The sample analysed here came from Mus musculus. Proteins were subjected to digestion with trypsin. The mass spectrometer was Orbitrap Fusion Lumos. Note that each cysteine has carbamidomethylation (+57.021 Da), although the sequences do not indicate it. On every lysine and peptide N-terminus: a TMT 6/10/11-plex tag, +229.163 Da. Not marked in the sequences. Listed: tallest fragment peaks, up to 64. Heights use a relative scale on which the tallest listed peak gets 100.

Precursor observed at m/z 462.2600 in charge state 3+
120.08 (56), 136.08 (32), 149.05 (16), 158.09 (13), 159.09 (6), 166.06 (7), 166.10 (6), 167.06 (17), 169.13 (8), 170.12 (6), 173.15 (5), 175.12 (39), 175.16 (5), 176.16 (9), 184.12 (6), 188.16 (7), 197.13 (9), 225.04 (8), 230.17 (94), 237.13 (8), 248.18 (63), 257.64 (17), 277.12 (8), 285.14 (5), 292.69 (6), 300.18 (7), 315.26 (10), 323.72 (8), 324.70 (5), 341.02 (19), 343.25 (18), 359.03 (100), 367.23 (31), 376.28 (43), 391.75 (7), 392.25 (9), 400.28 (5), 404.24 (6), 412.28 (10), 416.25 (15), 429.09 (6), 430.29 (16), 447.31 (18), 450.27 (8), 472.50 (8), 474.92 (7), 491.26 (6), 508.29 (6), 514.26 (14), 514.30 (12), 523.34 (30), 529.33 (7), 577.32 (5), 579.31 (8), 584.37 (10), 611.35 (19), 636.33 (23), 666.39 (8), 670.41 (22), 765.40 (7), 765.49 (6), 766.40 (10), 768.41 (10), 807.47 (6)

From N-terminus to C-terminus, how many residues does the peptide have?
It has 9 residues.

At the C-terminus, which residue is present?
Arginine, i.e. R.

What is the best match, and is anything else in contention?
#1 HM[Oxidation]LFPPLER: 99%

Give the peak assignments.
  230.17 tag ion
  120.08 immonium F
  175.12 y1
  367.23 b1
  611.35 y5
  257.64 b2++
  514.26 b2
  158.09 y1-NH3
  514.30 y4
  450.27 b2-CH4SO
  807.47 b5-CH4SO
  184.12 b1++

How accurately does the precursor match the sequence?
With a calculated m/z of 462.2585, the error comes to +3.3 ppm.

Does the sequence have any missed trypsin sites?
Zero.